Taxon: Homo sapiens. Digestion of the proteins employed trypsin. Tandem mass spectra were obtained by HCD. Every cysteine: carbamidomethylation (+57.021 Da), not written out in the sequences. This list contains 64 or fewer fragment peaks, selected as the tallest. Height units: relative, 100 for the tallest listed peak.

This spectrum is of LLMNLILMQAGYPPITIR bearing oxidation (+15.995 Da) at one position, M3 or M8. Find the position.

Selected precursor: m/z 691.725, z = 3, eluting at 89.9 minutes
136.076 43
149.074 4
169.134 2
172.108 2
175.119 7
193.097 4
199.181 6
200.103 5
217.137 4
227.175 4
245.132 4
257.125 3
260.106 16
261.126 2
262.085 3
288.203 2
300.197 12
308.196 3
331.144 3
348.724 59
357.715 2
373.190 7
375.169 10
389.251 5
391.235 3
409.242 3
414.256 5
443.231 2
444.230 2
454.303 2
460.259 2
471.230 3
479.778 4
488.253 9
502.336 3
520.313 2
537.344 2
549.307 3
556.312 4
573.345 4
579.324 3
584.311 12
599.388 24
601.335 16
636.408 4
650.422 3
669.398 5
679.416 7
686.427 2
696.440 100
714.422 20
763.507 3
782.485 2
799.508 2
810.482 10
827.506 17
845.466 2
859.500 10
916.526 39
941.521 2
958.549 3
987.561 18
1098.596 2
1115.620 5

Supporting ion data: b5 at 601.335, b6 at 714.422 and b7 at 827.506. Fit: M3, not M8. M3 carries the modification: LLM(ox)NLILMQAGYPPITIR.

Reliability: high
Peaks accounted for: imm Y 136.076 | internal-QA-CO 172.108 | y1 175.119 | a2 199.181 | internal-QA 200.103 | internal-LM-CO 217.137 | b2 227.175 | internal-LM 245.132 | internal-QAG 257.125 | internal-MQ 260.106 | internal-LM(ox) 261.126 | internal-M(ox)N 262.085 | y2 288.203 | y5 2+ 300.197 | internal-PPI 308.196 | internal-MQA 331.144 | y6 2+ 348.724 | internal-LMQ 373.190 | internal-LM(ox)N 375.169 | y3 389.251 | internal-PPIT 409.242 | internal-LMQA 444.230 | internal-NLIL 454.303 | a4 460.259 | b4-NH3 471.230 | b4 488.253 | y4 502.336 | y10-H2O 2+ 549.307 | a5 573.345 | b5-NH3 584.311 | y5 599.388 | b5 601.335 | b6-CH4SO 650.422 | y6-NH3 679.416 | a6 686.427 | y6 696.440 | b6 714.422 | b7-CH4SO 763.507 | a7 799.508 | b7-NH3 810.482 | b7 827.506 | y7 859.500 | y8 916.526 | b8-NH3 941.521 | b8 958.549 | y9 987.561 | y10-NH3 1098.596 | y10 1115.620